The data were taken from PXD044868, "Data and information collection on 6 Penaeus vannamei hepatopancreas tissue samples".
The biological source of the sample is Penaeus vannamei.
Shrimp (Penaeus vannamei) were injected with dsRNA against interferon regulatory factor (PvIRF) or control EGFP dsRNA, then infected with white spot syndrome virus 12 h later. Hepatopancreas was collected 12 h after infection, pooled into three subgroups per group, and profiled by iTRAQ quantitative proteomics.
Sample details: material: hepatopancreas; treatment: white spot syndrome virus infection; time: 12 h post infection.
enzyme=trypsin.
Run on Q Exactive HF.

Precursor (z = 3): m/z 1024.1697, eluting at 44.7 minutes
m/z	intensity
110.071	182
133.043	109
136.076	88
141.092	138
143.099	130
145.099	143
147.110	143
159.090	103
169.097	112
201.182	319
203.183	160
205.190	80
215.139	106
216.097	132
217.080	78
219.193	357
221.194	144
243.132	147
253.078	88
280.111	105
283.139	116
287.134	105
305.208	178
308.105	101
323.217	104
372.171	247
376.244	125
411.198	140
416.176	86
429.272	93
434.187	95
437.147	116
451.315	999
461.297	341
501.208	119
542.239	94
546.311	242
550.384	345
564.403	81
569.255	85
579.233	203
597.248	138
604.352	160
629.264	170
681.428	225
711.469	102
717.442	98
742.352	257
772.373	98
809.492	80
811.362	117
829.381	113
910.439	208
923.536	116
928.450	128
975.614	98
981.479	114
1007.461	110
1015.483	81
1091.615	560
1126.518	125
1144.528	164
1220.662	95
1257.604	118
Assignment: AYHEQLSVSEITNAC[Carbamidomethyl]FEPANQMVK[iTRAQ8plex] (near certain)
Mass error: +1.0 ppm; Share of listed intensity explained: 61%; Cleavages seen: 17 of 23; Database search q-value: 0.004
Peak assignments: 110.071 imm. H, 133.043 imm. C(cam), 136.076 imm. Y, 169.097 int. PA, 215.139 int. IT, 216.097 int. TN, 217.080 int. SE, 243.132 int. EI, 280.111 int. C[Carbamidomethyl]F-CO, 283.139 int. PAN, 287.134 int. TNA, 308.105 int. C[Carbamidomethyl]F, 372.171 b3, 411.198 int. PANQ, 437.147 int. C[Carbamidomethyl]FE, 451.315 y1, 501.208 b4, 542.239 int. PANQM, 546.311 y7++, 550.384 y2, 629.264 b5, 681.428 y3, 742.352 b6, 772.373 b14++, 809.492 y4, 811.362 b7-H2O, 829.381 b7, 910.439 b8-H2O, 923.536 y5, 928.450 b8, 1015.483 b9, 1091.615 y7, 1126.518 b10-H2O, 1144.528 b10, 1220.662 y8, 1257.604 b11